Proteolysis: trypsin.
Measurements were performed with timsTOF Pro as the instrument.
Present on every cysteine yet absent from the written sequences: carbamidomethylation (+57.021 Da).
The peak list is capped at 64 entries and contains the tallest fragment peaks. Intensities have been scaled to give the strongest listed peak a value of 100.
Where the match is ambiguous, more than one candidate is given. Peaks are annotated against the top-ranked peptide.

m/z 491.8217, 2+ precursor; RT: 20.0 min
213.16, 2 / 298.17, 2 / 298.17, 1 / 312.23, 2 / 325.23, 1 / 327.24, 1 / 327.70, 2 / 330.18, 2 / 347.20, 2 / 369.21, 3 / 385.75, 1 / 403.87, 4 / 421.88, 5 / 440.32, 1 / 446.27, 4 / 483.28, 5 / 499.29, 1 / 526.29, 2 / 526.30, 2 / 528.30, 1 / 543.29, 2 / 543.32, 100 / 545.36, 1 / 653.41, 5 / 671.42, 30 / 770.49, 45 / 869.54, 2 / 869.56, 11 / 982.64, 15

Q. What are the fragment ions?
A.
347.20,y(3) +TAR
446.27,y(4) +V
543.32,y(5) +P
671.42,y(6) +K
770.49,y(7) +V
385.75,y(7)(2+)
869.56,y(8) +V
213.16,b(2) +IV
312.23,b(3) +V
440.32,b(4) +K
330.18,y(3)-NH3
526.30,y(5)-NH3
653.41,y(6)-H2O
327.70,y(6)-NH3(2+)
982.64,p
298.17,internal PVT
327.24,internal VVK
369.21,internal PVTA

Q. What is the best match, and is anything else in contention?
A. IVVKPVTAR (confidence 0.99)

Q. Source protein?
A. Single domain receiver protein CleC (cleC, A0A0H3CBT5), residues 110 to 118.

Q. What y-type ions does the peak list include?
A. y3, y4, y5, y6, y7 and y8.

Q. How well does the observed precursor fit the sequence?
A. Error -4.7 ppm vs. calculated m/z 491.8240.